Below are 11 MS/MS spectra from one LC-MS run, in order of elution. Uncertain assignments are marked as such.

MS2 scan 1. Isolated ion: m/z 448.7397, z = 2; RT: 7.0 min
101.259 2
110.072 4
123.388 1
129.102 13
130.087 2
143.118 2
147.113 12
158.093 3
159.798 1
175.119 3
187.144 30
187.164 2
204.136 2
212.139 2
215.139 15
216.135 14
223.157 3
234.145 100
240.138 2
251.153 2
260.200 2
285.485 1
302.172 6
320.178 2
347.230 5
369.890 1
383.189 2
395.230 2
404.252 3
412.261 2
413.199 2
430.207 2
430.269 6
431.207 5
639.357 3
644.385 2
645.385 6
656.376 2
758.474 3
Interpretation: unidentified

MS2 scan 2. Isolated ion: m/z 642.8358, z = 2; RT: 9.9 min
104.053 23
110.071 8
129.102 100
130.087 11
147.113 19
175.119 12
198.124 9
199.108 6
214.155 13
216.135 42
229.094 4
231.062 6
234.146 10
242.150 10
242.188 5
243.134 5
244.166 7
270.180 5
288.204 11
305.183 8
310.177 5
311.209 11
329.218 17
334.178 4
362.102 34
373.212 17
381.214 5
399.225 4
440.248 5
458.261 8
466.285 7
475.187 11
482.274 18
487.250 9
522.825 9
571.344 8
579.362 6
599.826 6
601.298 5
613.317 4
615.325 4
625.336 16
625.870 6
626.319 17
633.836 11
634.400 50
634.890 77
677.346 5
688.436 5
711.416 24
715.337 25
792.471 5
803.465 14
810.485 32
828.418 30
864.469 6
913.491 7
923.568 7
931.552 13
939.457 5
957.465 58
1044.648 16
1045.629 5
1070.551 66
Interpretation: DDMIVTKPHTK, probability 95%
Precursor mass error: +2.1 ppm
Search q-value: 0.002
Order not shown by the fragments: T6-K7, P8-T10
Interpreted peaks:
y1-H2O	129.102
b3	362.102
y7	810.485
y6	711.416
Imm-M	104.053
y1	147.113
y4	482.274
int. VTK	329.218
b4	475.187
prec-H2O^2	633.836
int. VTK-H2O	311.209
y1-NH3	130.087
Imm-H	110.071
y8	923.568
b2	231.062
y7-H2O	792.471

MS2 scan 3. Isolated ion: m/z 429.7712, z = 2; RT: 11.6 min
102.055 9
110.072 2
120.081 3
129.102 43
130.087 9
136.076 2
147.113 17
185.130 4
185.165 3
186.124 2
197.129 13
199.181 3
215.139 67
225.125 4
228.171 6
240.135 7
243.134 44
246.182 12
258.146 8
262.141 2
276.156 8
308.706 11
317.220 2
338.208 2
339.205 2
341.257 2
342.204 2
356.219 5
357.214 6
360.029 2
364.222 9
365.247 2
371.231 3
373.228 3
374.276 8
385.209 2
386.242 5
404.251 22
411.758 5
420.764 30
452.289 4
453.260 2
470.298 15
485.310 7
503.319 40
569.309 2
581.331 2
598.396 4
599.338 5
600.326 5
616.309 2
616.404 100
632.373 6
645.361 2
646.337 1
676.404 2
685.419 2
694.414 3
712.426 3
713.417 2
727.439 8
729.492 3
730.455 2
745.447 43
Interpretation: LELVKEK, probability 95%
Precursor mass error: +6.5 ppm
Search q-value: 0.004
Order not shown by the fragments: none
Interpreted peaks:
y5	616.404
a2	215.139
b2	243.134
y1-H2O	129.102
y6	745.447
y4	503.319
prec-H2O^2	420.764
y3	404.251
y1	147.113
int. ELVK	470.298
y5^2	308.706
y6-H2O^2	364.222
y1-NH3	130.087
Imm-E	102.055
y6-H2O	727.439
y2-H2O	258.146
y2	276.156
y4-H2O	485.310
int. VK	228.171
int. VKE	357.214
b3	356.219
y3-H2O	386.242
b2-H2O	225.125
y5-H2O	598.396
b6-H2O	694.414
y6^2	373.228
b6	712.426
b3-H2O	338.208
int. ELV	342.204
int. VKE-H2O	339.205
int. LVK	341.257

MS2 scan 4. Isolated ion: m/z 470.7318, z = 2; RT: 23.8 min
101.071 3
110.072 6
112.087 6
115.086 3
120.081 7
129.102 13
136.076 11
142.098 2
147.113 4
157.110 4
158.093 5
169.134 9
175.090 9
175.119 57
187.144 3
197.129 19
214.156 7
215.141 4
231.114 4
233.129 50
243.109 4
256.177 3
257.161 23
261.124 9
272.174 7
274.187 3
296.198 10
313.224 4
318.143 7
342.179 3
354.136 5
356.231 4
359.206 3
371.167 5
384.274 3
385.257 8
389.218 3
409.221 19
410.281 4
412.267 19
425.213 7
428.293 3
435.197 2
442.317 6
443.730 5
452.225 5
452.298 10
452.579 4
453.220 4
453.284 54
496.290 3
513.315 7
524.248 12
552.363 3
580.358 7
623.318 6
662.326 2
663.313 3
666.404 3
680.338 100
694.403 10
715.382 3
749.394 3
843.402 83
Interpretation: unassigned

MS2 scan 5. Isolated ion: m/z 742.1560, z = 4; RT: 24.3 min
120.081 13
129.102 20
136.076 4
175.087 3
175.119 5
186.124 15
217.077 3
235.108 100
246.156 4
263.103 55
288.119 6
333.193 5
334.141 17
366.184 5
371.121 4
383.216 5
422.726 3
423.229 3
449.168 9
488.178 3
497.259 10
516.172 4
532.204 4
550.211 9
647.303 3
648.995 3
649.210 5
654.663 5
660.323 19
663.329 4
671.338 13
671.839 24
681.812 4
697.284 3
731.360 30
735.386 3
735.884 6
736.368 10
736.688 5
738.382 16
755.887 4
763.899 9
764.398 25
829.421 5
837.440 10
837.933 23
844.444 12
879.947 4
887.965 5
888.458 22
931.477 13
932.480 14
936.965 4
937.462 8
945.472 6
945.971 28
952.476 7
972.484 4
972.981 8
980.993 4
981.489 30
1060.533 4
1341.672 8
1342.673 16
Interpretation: unidentified
A peptide near this m/z would explain some peaks: DFADTFGKPANQSLAYNHAR [z=3] - y1 175.119, y2 246.156, b2 263.103, b3 334.141, y3 383.216, b4 449.168, y4 497.259, b5 550.211, y5 660.323, b6 697.284, y6 731.360, y7 844.444, y8 931.477, y12 1341.672

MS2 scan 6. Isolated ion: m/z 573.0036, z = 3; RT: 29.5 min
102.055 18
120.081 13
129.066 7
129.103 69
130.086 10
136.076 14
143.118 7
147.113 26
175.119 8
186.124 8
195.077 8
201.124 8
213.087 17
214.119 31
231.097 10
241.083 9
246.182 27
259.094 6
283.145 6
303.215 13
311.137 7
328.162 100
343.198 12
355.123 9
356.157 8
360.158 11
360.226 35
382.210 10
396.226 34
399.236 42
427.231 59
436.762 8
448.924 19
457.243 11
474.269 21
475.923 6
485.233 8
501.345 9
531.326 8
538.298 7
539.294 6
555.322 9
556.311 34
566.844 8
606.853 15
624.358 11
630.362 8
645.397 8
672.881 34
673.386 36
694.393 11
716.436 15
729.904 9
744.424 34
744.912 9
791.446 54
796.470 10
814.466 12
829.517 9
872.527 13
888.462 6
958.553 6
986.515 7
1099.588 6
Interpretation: no reliable match

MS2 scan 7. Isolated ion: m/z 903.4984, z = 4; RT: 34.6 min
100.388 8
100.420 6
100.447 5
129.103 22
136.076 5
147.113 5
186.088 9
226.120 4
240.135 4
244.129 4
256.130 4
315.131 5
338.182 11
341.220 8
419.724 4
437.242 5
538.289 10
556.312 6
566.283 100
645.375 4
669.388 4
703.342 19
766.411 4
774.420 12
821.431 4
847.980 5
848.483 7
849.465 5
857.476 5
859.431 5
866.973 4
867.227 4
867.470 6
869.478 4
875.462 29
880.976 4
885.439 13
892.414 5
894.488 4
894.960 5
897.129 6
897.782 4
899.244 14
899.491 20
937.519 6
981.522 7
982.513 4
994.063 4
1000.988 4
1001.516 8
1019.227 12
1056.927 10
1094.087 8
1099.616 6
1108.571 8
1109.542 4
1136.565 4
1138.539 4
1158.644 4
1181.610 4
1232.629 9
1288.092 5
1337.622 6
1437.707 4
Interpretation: unassigned

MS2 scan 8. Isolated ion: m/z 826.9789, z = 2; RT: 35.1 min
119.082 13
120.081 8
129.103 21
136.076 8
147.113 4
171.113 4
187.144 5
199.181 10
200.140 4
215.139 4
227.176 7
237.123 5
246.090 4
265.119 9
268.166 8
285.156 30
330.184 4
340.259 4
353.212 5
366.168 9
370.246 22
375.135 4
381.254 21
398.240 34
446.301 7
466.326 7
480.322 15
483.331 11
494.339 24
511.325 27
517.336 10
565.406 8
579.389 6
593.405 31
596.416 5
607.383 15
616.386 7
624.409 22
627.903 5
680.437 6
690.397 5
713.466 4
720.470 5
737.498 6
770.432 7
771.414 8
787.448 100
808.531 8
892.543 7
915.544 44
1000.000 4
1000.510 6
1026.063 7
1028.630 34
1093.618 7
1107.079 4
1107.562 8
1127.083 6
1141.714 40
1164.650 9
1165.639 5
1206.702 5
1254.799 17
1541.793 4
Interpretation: ISFVLNSPILHVASR, probability 70%
Interpreted peaks:
Imm-F	120.081
y14^2	770.432
y10	1093.618
y8	892.543
y11	1206.702
b3-H2O	330.184

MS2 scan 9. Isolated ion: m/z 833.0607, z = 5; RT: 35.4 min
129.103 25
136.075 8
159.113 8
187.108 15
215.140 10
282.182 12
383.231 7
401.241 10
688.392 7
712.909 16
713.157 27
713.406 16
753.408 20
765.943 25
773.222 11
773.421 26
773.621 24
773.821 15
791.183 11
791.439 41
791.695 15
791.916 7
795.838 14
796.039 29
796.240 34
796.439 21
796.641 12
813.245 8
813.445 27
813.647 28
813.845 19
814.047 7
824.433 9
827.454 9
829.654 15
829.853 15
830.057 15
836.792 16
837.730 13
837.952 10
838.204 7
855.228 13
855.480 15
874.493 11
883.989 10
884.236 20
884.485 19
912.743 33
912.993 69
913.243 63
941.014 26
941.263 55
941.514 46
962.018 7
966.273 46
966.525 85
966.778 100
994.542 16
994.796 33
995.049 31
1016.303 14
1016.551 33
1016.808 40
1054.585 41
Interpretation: VSITLDDAGKPTDVKLHITALRGFEQFVVGRPAEEVPR, probability 60%
Interpreted peaks:
y28^3	1054.585
y36^5 13C2	796.240
b19-NH3^2 13C	995.049
y36^5 13C	796.039
y37^5 13C2	813.647
y37^5 13C	813.445
y35^5 13C	773.421
y35^5 13C2	773.621
y36^5 13C3	796.439
y20^3	753.408
y37^5 13C3	813.845
y22^3	836.792
b19-NH3^2	994.542
b2	187.108
prec-NH3^5	829.654
y35^5 13C3	773.821
prec-NH3^5 13C	829.853
prec-NH3^5 13C2	830.057
y36^5	795.838
b3-H2O	282.182
y35^5	773.222
y23^3	874.493
b4	401.241
b16^2	827.454
y37^5	813.245
a2	159.113
b4-H2O	383.231

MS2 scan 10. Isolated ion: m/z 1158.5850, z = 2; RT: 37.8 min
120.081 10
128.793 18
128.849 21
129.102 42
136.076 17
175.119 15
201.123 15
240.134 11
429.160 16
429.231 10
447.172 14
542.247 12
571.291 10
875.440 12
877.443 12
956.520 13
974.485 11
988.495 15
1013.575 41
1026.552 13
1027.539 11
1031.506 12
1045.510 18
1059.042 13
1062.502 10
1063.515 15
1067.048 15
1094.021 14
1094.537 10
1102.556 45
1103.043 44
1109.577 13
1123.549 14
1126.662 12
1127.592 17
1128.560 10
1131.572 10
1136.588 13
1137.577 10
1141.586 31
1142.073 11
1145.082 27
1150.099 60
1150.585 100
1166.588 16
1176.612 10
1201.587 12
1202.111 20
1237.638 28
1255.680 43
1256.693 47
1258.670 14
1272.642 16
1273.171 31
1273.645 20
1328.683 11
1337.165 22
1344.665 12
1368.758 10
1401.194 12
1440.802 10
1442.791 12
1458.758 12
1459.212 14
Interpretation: none found

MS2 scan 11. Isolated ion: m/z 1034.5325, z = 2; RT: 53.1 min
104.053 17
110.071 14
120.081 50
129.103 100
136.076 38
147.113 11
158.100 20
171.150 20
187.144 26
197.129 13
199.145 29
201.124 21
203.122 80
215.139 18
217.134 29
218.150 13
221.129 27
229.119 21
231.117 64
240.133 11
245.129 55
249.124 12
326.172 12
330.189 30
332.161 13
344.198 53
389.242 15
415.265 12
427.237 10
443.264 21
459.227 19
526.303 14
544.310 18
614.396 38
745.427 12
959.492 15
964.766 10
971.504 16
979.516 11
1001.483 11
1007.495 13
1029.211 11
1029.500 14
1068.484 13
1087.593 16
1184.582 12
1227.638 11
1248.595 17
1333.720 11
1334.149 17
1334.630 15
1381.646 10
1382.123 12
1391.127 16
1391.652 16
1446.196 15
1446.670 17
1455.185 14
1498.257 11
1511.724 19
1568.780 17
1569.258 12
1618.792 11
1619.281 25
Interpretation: no peptide assigned

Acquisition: The study's record names Nitratidesulfovibrio vulgaris str. Hildenborough and Methanococcus maripaludis S2. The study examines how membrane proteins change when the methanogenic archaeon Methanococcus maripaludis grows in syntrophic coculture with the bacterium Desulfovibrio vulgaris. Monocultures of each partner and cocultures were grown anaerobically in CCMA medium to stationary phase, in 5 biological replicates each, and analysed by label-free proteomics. Digestion: trypsin. Acquisition details: instrument Orbitrap Exploris 480, fragmentation HCD.